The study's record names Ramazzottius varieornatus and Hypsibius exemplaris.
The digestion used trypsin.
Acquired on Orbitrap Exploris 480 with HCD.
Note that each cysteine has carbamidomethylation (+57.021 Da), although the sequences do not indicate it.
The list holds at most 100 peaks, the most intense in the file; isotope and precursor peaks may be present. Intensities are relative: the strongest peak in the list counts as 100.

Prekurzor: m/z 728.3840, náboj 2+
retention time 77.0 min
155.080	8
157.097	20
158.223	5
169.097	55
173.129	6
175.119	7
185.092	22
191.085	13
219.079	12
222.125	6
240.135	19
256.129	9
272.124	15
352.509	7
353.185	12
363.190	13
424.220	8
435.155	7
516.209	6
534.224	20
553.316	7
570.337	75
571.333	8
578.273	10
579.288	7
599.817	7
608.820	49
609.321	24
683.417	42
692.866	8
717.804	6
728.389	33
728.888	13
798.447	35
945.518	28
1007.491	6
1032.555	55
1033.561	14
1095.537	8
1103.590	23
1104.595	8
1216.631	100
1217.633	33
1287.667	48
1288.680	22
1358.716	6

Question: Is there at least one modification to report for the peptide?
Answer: Yes, the peptide carries oxidation on P4.

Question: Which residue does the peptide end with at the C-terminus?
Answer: Arginine, i.e. R.

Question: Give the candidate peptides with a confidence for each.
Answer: APAP[Oxidation]ASFDIPLGQR 90%

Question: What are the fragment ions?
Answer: 157.097 -> internal AP[Oxidation]-CO, 169.097 -> b2, 175.119 -> y1, 185.092 -> internal AP[Oxidation], 222.125 -> b3-H2O, 240.135 -> b3, 256.129 -> internal AP[Oxidation]A, 272.124 -> internal P[Oxidation]AS, 353.185 -> b4, 424.220 -> b5, 534.224 -> internal P[Oxidation]ASFD, 553.316 -> y5-NH3, 570.337 -> y5, 599.817 -> y11-H2O(2+), 608.820 -> y11(2+), 609.321 -> y11(2+) isotope, 683.417 -> y6, 692.866 -> y13(2+), 728.389 -> p(2+), 728.888 -> p(2+) isotope, 798.447 -> y7, 945.518 -> y8, 1032.555 -> y9, 1033.561 -> y9 isotope, 1103.590 -> y10, 1104.595 -> y10 isotope, 1216.631 -> y11, 1217.633 -> y11 isotope, 1287.667 -> y12, 1288.680 -> y12 isotope

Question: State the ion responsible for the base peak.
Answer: The signal at m/z 1216.631 corresponds to y11, namely the last 11 residues (PASFDIPLGQR), charge 1+.

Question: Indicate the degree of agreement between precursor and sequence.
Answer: With a calculated m/z of 728.3832, the error comes to +1.1 ppm.